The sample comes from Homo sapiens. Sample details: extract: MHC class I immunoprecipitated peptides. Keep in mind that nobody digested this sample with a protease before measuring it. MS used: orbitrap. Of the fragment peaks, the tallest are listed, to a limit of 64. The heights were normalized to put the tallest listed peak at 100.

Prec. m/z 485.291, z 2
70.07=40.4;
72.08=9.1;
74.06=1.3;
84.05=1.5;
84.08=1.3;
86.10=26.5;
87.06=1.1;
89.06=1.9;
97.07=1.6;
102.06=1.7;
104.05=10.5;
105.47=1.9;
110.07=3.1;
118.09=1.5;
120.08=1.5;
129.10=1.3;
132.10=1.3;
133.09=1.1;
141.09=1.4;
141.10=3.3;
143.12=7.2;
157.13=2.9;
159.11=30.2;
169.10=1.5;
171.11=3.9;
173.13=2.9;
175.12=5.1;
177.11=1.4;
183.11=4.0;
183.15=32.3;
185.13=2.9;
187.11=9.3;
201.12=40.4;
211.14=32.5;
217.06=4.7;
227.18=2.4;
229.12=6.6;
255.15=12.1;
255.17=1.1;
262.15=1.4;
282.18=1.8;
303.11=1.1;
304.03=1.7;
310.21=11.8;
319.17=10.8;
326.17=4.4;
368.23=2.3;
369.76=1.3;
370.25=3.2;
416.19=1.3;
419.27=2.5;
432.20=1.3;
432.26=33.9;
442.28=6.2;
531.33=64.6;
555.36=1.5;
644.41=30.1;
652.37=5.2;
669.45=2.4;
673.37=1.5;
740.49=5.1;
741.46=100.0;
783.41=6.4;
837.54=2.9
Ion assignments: {"y1 +R": 175.12, "y2 +S": 262.15, "y3 +G": 319.17, "y4 +I": 432.26, "y5 +V": 531.33, "y6 +L": 644.41, "y7 +P": 741.46, "b2 +DL": 229.12, "b3 +P": 326.17, "a2": 201.12, "internal IG-CO": 143.12, "internal IG": 171.11, "internal LP-CO": 183.15, "internal LP": 211.14, "internal PLV": 310.21, "immonium P": 70.07, "immonium V": 72.08, "immonium L/I": 86.10}
Leading candidate: DLPLVIGSR
ID confidence: 0.99
Close rivals: nothing close
Mods: none; Bonds covered: 7 of 8; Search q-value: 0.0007; Species: Homo sapiens; Neutral mass: 968.567 Da; Order not fixed by the main ion series: D1-L2